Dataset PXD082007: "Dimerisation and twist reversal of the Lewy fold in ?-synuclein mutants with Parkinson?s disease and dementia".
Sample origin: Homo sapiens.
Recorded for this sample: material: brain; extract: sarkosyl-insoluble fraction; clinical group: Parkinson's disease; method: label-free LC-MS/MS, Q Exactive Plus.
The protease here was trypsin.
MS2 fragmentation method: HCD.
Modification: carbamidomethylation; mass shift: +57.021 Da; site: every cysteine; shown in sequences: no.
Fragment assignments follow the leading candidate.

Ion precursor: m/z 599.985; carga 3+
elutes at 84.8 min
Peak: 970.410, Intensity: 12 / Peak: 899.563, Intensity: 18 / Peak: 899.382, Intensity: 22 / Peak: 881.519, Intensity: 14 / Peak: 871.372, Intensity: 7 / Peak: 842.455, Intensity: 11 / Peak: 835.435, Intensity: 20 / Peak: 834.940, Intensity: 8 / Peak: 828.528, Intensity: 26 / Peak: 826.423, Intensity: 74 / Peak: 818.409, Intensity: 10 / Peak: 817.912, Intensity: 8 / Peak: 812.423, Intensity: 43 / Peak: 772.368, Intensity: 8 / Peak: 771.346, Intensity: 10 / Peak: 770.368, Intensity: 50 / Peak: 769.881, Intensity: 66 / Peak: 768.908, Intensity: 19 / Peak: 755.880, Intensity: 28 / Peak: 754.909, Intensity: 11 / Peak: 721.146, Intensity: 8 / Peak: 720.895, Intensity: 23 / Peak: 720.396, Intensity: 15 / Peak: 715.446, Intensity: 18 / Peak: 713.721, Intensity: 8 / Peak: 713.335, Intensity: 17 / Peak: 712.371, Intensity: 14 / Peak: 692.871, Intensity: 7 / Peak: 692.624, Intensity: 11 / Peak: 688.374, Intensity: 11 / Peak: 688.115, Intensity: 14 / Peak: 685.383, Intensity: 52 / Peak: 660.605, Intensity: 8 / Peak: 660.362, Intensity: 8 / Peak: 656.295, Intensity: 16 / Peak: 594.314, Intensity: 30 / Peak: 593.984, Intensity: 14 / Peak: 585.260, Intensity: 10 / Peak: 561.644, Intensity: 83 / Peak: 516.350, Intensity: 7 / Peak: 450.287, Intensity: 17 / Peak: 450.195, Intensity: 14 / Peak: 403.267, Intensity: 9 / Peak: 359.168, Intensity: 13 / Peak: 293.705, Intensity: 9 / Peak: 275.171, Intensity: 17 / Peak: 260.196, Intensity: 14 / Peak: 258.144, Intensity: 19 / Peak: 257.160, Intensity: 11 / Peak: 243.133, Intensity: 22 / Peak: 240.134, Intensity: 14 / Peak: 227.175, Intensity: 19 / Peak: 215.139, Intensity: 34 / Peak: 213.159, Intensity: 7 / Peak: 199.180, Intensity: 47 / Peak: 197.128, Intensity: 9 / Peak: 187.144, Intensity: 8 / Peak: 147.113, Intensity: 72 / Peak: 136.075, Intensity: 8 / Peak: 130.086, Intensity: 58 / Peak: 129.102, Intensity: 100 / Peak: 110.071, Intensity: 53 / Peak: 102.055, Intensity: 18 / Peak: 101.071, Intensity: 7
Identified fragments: 102.055 is imm(E); 129.102 is y1-H2O; 130.086 is y1-NH3; 147.113 is y1; 187.144 is y3^2; 260.196 is y2; 293.705 is y5^2; 359.168 is b3; 450.195 is b8^2; 450.287 is y8^2; 561.644 is y15^3; 585.260 is b5; 593.984 is prec-H2O^3; 594.314 is prec-NH3^3; 656.295 is b6; 713.335 is b13^2; 715.446 is y6; 720.396 is y13^2; 720.895 is y13^2 iso1; 769.881 is b14^2; 817.912 is b15-NH3^2; 818.409 is b15-NH3^2 iso1; 826.423 is b15^2; 828.528 is y7; 899.382 is b8; 899.563 is y8
Suggested sequence: N(+0.98)SRPEANEALERGLLK 0.85; or another sequence or form 0.15
PTMs: deamidation on N1
Chemical formula: C75H128N24O27
Calculated monoisotopic mass: 1796.9381 Da
Matched intensity: 54%
Backbone bonds with an ion: 11 of 15
Source protein: Chloride intracellular channel protein 4 (CLIC4, Q9Y696)
Species: Homo sapiens
Measured neutral mass: 1796.933 Da
Residues the ladder does not order: S2-R3, P4-E5, N7-E8, R12-G13